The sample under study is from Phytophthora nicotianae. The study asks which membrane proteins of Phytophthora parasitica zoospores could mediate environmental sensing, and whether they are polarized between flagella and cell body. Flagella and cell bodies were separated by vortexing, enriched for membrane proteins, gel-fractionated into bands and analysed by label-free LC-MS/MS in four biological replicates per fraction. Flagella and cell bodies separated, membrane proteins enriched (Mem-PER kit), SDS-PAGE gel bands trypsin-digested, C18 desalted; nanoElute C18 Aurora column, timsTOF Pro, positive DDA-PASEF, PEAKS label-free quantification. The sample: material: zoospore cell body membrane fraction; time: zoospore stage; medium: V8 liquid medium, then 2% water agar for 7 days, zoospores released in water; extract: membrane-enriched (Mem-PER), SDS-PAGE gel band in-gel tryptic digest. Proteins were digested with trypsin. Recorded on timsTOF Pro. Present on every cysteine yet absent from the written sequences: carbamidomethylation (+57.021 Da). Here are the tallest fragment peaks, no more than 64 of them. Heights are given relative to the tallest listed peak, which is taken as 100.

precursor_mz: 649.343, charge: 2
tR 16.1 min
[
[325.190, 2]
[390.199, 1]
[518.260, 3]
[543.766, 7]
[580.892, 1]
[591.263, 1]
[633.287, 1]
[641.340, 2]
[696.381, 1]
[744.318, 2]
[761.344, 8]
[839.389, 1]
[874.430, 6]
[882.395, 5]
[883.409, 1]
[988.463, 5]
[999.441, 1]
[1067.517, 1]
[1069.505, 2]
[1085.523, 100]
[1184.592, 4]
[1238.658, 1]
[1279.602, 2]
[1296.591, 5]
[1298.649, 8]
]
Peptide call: IVPNIQDGAADGK (confidence 99%)
Calculated mass: 1296.6674 Da
Explained intensity: 78%
Backbone bonds with an ion: 8 of 12
Measured neutral mass: 1296.671 Da
Stretches of unproven order: G8-A9, A10-K13
Peak annotations:
325.190	internal PNI
390.199	y4
518.260	y6
633.287	y7
744.318	y8-NH3
761.344	y8
874.430	y9
988.463	y10
1067.517	y11-H2O
1085.523	y11
1184.592	y12